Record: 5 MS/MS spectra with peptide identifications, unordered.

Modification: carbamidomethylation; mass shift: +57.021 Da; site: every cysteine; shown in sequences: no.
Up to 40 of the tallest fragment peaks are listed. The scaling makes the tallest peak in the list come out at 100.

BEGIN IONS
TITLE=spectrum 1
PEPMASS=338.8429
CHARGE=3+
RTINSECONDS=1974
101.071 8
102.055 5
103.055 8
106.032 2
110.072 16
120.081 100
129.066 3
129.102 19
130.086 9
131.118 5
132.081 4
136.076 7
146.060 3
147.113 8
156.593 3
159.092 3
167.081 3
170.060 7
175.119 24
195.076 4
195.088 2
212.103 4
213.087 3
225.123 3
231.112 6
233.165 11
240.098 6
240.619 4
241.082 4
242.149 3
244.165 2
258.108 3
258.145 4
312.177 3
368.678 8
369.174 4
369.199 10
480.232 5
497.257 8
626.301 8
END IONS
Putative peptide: FLQEQGHR
Est. probability: 0.99
Molecular formula: C44H67N15O13; Explained intensity: 67%; Measured neutral mass: 1013.507 Da; Order not shown by the fragments: F1-Q3
Ions assigned:
- 101.07: Imm-Q
- 102.06: Imm-E
- 110.07: Imm-H
- 120.08: Imm-F
- 156.59: y2++
- 175.12: y1+
- 195.09: internal GH
- 233.17: a2+
- 240.10: internal QE-H2O
- 240.62: y4-NH3++
- 242.15: internal LQ
- 258.11: internal QE
- 312.18: y2+
- 368.68: y6-H2O++
- 369.20: y3+
- 480.23: y4-NH3+
- 497.26: y4+
- 626.30: y5+

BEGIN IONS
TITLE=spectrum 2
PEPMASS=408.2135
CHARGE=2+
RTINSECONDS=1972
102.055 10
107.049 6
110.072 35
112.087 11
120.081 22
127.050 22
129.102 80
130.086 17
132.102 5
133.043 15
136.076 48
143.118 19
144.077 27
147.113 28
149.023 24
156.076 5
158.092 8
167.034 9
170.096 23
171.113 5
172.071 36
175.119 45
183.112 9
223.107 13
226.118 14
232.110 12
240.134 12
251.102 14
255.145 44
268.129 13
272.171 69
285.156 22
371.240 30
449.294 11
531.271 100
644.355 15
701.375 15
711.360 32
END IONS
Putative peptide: NGLCVPR
Est. probability: 0.99
Molecular formula: C33H58N12O10S; Explained intensity: 51%; Measured neutral mass: 814.412 Da; Order not shown by the fragments: none
Ions assigned:
- 112.09: Imm-R-NH3
- 133.04: Imm-C(cam)
- 143.12: internal GL-CO
- 144.08: a2+
- 158.09: y1-NH3+
- 171.11: internal GL
- 172.07: b2+
- 175.12: y1+
- 255.15: y2-NH3+
- 268.13: b3-NH3+
- 272.17: y2+
- 285.16: b3+
- 371.24: y3+
- 531.27: y4+
- 644.36: y5+
- 701.38: y6+

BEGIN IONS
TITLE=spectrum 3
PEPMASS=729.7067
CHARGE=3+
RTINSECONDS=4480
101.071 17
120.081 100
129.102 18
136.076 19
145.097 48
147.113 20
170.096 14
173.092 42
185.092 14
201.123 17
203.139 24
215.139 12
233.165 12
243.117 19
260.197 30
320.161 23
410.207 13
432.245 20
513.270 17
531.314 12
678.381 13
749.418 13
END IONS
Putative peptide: TAFISDFAITADGQAFVGDIK
Est. probability: 0.90
Molecular formula: C100H151N23O32; Explained intensity: 74%; Measured neutral mass: 2186.098 Da; Order not shown by the fragments: T1-A2, I4-Q14, G18-D19
Ions assigned:
- 101.07: Imm-Q
- 120.08: Imm-F
- 129.10: y1-H2O+
- 145.10: a2+
- 147.11: y1+
- 173.09: b2+
- 201.12: internal IS
- 215.14: internal IT
- 260.20: y2+
- 320.16: b3+
- 432.25: y4+
- 531.31: y5+
- 678.38: y6+
- 749.42: y7+

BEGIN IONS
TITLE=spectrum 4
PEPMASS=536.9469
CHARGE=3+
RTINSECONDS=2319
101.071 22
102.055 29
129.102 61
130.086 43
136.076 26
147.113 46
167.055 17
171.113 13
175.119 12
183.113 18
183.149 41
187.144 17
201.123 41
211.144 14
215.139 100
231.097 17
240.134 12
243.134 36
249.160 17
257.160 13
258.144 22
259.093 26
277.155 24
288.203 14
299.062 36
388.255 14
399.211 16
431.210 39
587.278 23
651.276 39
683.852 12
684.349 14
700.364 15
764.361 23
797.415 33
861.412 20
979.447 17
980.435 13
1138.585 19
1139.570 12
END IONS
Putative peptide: LEEVNTYRTDLQK
Est. probability: 0.90
Molecular formula: C69H113N19O25; Explained intensity: 45%; Measured neutral mass: 1607.819 Da; Order not shown by the fragments: L1-E2, E3-V4, N5-D10, L11-Q12
Ions assigned:
- 101.07: Imm-Q
- 102.06: Imm-E
- 129.10: y1-H2O+
- 130.09: y1-NH3+
- 136.08: Imm-Y
- 147.11: y1+
- 215.14: a2+
- 243.13: b2+
- 257.16: y2-H2O+
- 258.14: y2-NH3+
- 388.26: y3+
- 683.85: y11++
- 684.35: y11++ M+1
- 1138.59: y9+

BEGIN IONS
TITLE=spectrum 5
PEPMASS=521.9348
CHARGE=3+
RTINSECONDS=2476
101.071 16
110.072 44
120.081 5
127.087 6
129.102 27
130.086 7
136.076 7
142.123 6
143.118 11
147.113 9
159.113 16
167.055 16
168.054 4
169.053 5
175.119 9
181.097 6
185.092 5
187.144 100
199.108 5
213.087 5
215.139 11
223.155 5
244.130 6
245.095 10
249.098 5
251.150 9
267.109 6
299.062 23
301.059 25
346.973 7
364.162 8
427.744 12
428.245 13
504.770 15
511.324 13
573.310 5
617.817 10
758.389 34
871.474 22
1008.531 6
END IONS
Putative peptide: TLDPEHLGQNGVQR
Est. probability: 0.99
Molecular formula: C65H106N22O23; Explained intensity: 57%; Measured neutral mass: 1562.783 Da; Order not shown by the fragments: T1-L2, P4-E5, G8-Q9, N10-Q13
Ions assigned:
- 101.07: Imm-Q
- 110.07: Imm-H
- 175.12: y1+
- 185.09: internal DP-CO
- 187.14: a2+
- 213.09: internal DP
- 215.14: b2+
- 223.16: internal HL-CO
- 249.10: internal EH-H2O
- 251.15: internal HL
- 267.11: internal EH
- 364.16: internal PEH
- 504.77: y9++
- 573.31: y5+
- 617.82: y11++
- 758.39: y7+
- 871.47: y8+
- 1008.53: y9+

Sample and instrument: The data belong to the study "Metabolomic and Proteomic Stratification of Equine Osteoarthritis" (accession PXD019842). Source organism: Equus caballus. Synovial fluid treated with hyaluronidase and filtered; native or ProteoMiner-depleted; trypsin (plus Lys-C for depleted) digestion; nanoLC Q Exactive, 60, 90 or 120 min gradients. Protein digestion was performed with trypsin. Measured on Q Exactive.